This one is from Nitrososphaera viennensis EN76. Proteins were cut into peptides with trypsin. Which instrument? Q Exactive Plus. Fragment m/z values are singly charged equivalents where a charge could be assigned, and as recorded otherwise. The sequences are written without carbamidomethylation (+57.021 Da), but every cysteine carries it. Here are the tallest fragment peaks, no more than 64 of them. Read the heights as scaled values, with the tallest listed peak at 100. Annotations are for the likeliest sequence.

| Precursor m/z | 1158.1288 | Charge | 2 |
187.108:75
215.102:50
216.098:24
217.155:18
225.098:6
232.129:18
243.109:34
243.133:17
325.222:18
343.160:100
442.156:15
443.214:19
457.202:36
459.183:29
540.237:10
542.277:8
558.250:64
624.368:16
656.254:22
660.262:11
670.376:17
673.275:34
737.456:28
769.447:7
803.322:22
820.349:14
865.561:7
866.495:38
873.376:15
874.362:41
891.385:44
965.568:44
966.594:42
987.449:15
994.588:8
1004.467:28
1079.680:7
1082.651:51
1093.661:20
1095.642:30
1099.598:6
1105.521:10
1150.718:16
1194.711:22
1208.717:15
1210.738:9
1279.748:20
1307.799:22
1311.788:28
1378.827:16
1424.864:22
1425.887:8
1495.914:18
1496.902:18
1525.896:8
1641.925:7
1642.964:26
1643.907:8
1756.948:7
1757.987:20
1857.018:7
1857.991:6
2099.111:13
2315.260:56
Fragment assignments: 187.108 (a(2)+), 215.102 (b(2)+), 216.098 (int NT), 217.155 (y(2)+), 243.109 (int QN), 243.133 (int EL), 325.222 (int KPV), 343.160 (b(3)+), 443.214 (int AELE), 457.202 (b(4)+), 459.183 (int QNTD), 540.237 (b(5)-H2O+), 558.250 (b(5)+), 624.368 (int PVKVAE), 656.254 (b(6)-NH3+), 673.275 (b(6)+), 803.322 (b(7)-NH3+), 820.349 (b(7)+), 873.376 (b(8)-H2O+), 874.362 (b(8)-NH3+), 891.385 (b(8)+), 987.449 (b(9)-NH3+), 1004.467 (b(9)+), 1082.651 (y(10)+), 1099.598 (b(20)++), 1105.521 (b(10)+), 1210.738 (y(11)+), 1311.788 (y(12)+), 1424.864 (y(13)+), 1495.914 (y(14)+), 1642.964 (y(15)+), 1757.987 (y(16)+), 2099.111 (b(19)+), 2315.260 (precursor+)
ID: DVQNTDFALTKPVKVAELEVV 99%
Modifications: none; Elemental formula: C104H171N25O34; Theoretical neutral mass: 2314.2420 Da; Error: +0.4 ppm; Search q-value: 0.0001; Protein: Uncharacterized protein (NVIE_003100, A0A060HCP5); Species: Nitrososphaera viennensis; Stretches of unproven order: D1-V2, P12-E19